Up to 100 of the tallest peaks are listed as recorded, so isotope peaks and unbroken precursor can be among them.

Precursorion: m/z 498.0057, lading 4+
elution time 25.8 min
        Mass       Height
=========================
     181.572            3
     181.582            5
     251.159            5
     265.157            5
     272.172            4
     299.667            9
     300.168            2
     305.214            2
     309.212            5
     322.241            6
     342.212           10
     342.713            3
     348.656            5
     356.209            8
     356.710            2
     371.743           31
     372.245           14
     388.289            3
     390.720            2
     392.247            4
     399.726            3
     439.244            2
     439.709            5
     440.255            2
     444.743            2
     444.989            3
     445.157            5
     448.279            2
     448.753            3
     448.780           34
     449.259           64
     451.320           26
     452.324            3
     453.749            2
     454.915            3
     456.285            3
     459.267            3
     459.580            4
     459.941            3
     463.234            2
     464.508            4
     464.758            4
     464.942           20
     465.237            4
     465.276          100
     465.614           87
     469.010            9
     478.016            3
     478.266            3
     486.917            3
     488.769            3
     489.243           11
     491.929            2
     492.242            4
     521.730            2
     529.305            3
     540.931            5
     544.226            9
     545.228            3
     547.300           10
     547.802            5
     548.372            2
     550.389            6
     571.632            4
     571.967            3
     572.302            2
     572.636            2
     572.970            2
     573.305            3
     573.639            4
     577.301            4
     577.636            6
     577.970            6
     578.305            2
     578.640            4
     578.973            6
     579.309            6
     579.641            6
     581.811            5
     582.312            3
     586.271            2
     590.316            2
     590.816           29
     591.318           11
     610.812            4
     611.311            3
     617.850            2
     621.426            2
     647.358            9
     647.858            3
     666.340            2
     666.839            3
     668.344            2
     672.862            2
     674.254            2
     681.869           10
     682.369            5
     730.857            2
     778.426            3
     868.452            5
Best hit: (tmtpro)-SHS(ph)LSGARDNEK(tmtpro) 99%
Error: -1.8 ppm | Cleavages seen: 6 of 11 | Observed mass: 1987.994 Da
Peak identities: b2^2 = 265.157; b3-H3PO4^2 = 299.667; b3-H3PO4^2 13C = 300.168; whole tag = 305.214; b3^2 = 348.656; b4-H3PO4^2 = 356.209; b4-H3PO4^2 13C = 356.710; b1 = 392.247; b5-H3PO4^2 = 399.726; b5-H2O^2 = 439.709; y1 = 451.320; y1 13C = 452.324; b2 = 529.305; y7^2 = 547.300; y7^2 13C = 547.802; y8-H2O^2 = 581.811; y8-H2O^2 13C = 582.312; y8^2 = 590.816; y8^2 13C = 591.318; y9^2 = 647.358; y9^2 13C = 647.858; y10-H3PO4^2 = 681.869; y10-H3PO4^2 13C = 682.369; y10^2 = 730.857

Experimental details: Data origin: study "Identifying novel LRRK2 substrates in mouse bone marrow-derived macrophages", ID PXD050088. Source organism: Mus musculus. Sample details: material: bone marrow-derived macrophages. Digestion of the proteins employed trypsin. Data were collected with CID fragmentation on Orbitrap Eclipse.